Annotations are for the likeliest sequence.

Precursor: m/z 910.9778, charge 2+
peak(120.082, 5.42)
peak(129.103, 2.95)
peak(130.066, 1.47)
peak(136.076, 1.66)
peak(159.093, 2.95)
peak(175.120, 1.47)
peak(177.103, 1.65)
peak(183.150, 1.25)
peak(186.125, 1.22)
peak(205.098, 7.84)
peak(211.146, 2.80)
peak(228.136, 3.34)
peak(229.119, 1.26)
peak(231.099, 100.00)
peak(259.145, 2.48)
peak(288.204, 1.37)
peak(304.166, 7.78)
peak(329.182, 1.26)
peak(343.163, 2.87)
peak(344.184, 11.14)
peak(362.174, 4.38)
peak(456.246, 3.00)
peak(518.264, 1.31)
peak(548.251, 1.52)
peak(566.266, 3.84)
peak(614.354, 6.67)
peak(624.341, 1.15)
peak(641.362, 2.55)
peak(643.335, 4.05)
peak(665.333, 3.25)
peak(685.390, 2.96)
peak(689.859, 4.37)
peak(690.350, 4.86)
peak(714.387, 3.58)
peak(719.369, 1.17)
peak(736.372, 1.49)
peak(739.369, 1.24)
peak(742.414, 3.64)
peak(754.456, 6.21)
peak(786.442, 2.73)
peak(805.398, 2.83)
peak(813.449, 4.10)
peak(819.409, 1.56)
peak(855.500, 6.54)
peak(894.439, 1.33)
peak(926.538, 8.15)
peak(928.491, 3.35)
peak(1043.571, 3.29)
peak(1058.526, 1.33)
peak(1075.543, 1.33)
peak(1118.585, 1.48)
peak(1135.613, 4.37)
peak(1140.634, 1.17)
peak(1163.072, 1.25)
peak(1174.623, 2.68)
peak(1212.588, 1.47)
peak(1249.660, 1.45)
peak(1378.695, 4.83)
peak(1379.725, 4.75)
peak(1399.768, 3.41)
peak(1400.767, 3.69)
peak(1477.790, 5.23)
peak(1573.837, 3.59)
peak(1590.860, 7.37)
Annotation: y2+ (231.099); y3+ (344.184); b2+ (205.098); b3+ (304.166); b5+ (566.266); b6+ (665.333); b7+ (736.372); b9+ (894.439); b11+ (1135.613); b12+ (1249.660); b13+ (1378.695); b13++ (689.859); b14+ (1477.790); b15+ (1590.860); b5-H2O+ (548.251); b8-H2O+ (819.409); b11-NH3+ (1118.585); b15-NH3+ (1573.837); a2+ (177.103); internal-LP-CO (183.150); internal-GK (186.125); internal-LP (211.146); internal-LN (228.136); internal-EV (229.119); internal-VATG (329.182); internal-NEV (343.163); internal-VFD (362.174); internal-LNEV (456.246); imm F (120.082)
Plausible peptides:
1. GFVFDVATGKLNEVLPD: 99%
Modifications: none | Formula: C84H129N19O26 | Precursor error: +3.0 ppm | Matched intensity: 65% | Bond coverage: 11 of 16 | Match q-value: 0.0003 | Observed mass: 1819.941 Da | Stretches of unproven order: G1-F2, F4-D5, T8-G9, K10-L11, P16-D17

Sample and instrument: The protease here was trypsin. MS instrument: Q Exactive | fragmentation: HCD.